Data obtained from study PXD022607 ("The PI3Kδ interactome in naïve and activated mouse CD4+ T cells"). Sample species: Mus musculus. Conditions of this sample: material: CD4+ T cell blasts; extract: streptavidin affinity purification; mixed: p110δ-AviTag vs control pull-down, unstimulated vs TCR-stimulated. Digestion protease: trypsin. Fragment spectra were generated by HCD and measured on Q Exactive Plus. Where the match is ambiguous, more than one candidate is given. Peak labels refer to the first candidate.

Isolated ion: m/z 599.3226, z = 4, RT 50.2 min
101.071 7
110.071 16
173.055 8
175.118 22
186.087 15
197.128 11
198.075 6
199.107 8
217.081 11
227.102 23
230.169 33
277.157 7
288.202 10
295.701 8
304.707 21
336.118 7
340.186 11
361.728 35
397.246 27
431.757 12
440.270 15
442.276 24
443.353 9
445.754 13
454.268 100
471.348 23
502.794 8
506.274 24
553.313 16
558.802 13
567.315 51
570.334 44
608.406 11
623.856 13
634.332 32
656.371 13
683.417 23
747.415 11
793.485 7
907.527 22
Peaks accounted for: 175.118: y1, 288.202: y2, 506.274: y4, 634.332: y5, 747.415: y6, 471.348: b2, 608.406: b3, 304.707: b3²⁺, 361.728: b4²⁺, 793.485: b5, 397.246: b5²⁺, 907.527: b6, 454.268: b6²⁺, 502.794: b7²⁺, 567.315: b8²⁺, 623.856: b9²⁺, 442.276: y4-CH4SO, 570.334: y5-CH4SO, 683.417: y6-CH4SO, 295.701: b3-H2O²⁺, 445.754: b6-NH3²⁺, 558.802: b8-NH3²⁺, 443.353: a2, 173.055: int DG, 186.087: int NA, 199.107: int PE-CO, 217.081: int TD, 227.102: int PE, 340.186: int PEL, 101.071: imm Q, 110.071: imm H, 230.169: tag ion
Rank 1: K(+229.16)IHNANPELTDGQIQAM(+15.99)LR - likely or (+229.16)-KIHNANPELTDGQIQAM(+15.99)LR - unlikely
The site of the modification is ambiguous.
From protein: Acetyl-CoA carboxylase 1 (Acaca, Q5SWU9)
Precursor neutral mass: 2393.261 Da